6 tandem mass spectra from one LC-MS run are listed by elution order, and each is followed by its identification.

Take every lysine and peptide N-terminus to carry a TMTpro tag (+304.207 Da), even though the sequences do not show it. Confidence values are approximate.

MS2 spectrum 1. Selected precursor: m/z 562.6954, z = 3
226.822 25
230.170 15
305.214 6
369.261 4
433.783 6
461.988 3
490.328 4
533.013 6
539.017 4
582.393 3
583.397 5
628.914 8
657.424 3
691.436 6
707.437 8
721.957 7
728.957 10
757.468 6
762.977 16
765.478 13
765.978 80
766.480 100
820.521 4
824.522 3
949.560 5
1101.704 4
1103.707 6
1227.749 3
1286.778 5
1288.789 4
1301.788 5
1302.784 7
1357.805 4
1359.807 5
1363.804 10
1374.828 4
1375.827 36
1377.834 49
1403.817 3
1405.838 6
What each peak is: {"305.21": "whole tag", "369.26": "b1 2+", "433.78": "b2 2+", "490.33": "b3 2+", "707.44": "y4", "820.52": "y5", "949.56": "y6"}
Putative peptide: KEIKGQA, fairly high, 90%
Modifications: only the fixed ones

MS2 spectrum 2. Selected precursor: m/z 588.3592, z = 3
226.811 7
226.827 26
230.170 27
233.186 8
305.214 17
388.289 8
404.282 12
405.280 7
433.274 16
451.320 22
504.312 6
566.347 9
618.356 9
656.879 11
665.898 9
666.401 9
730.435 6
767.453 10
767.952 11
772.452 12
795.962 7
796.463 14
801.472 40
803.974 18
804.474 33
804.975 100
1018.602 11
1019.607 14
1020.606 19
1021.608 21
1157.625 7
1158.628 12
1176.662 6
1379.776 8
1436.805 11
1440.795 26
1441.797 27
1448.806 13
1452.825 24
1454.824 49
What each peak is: {"305.21": "whole tag", "405.28": "a1", "433.27": "b1", "451.32": "y1", "504.31": "b2", "566.35": "y2", "618.36": "b3", "656.88": "b6 2+", "665.90": "y6 2+", "666.40": "y6 2+ isotope"}
Putative peptide: QANFKDK, fairly high, 90%
Modifications: only the fixed ones

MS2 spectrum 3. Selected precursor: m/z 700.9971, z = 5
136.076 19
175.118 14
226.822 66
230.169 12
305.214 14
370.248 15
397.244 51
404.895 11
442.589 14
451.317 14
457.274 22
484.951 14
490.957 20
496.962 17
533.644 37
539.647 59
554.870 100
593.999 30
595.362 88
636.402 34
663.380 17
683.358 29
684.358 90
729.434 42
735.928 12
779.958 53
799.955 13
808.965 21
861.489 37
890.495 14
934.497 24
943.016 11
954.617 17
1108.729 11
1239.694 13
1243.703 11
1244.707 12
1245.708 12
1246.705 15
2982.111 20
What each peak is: {"136.08": "imm. Y", "305.21": "whole tag", "370.25": "y4 3+", "397.24": "b5 3+", "451.32": "y1", "496.96": "b8 3+", "539.65": "b9 3+", "554.87": "y4 2+", "594.00": "b10 3+", "595.36": "b5 2+", "636.40": "y5 2+", "729.43": "y7 2+", "735.93": "b8-H2O 2+", "779.96": "y8 2+", "799.96": "b9-H2O 2+", "808.97": "b9 2+", "861.49": "y9 2+", "890.50": "b10 2+", "934.50": "y10-NH3 2+", "943.02": "y10 2+", "1108.73": "y4"}
Putative peptide: SHLKDPTTQYYTGEYPKQK, high, 99%
Modifications: only the fixed ones

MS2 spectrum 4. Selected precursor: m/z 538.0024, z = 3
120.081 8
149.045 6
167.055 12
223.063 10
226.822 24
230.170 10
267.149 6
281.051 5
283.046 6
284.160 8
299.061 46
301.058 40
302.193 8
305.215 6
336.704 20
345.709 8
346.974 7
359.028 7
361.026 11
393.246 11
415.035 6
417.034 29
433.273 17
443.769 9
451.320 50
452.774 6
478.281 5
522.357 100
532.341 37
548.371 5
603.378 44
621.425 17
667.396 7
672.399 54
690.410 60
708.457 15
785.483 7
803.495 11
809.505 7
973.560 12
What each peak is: {"305.22": "whole tag", "433.27": "b2", "451.32": "y1", "522.36": "y2", "532.34": "b3", "603.38": "b4", "621.43": "y3", "672.40": "b5-H2O", "690.41": "b5", "708.46": "y4", "785.48": "b6-H2O", "803.50": "b6", "809.51": "y5", "973.56": "b8-H2O"}
Putative peptide: GAVASLTSVAK, high, 99%
Modifications: only the fixed ones

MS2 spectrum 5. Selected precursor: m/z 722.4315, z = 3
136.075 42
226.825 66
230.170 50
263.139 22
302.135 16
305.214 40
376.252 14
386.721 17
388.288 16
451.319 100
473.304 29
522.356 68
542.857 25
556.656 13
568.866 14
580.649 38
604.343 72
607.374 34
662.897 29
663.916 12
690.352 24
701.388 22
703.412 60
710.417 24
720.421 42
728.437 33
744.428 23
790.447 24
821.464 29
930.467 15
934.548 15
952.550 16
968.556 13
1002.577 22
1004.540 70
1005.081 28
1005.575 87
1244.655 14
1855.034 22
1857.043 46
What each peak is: {"136.08": "imm. Y", "305.21": "whole tag", "376.25": "b1", "451.32": "y1", "542.86": "b4 2+", "607.37": "b5 2+", "663.92": "b6 2+", "710.42": "y3", "728.44": "b7 2+", "952.55": "y5", "1244.66": "y7"}
Putative peptide: AKLYELEMQK, high, 99%
Modifications: only the fixed ones

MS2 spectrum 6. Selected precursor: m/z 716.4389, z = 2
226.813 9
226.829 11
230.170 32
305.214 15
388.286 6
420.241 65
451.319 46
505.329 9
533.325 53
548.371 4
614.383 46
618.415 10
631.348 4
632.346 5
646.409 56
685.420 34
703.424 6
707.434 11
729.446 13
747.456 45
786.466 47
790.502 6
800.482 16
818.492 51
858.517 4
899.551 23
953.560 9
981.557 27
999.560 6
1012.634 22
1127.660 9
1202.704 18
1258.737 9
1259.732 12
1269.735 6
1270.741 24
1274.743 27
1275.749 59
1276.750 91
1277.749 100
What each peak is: {"305.21": "whole tag", "420.24": "b1", "451.32": "y1", "505.33": "a2", "533.33": "b2", "614.38": "y2", "618.42": "a3", "646.41": "b3", "685.42": "y3", "707.43": "parent-H2O 2+", "729.45": "b4-H2O", "747.46": "b4", "786.47": "y4", "790.50": "a5", "800.48": "b5-H2O", "818.49": "b5", "899.55": "y5", "953.56": "a6", "981.56": "b6", "1012.63": "y6"}
Putative peptide: DLLTAYK, high, 99%
Modifications: only the fixed ones

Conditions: The sample was digested using trypsin. The instrument was Orbitrap Fusion Lumos.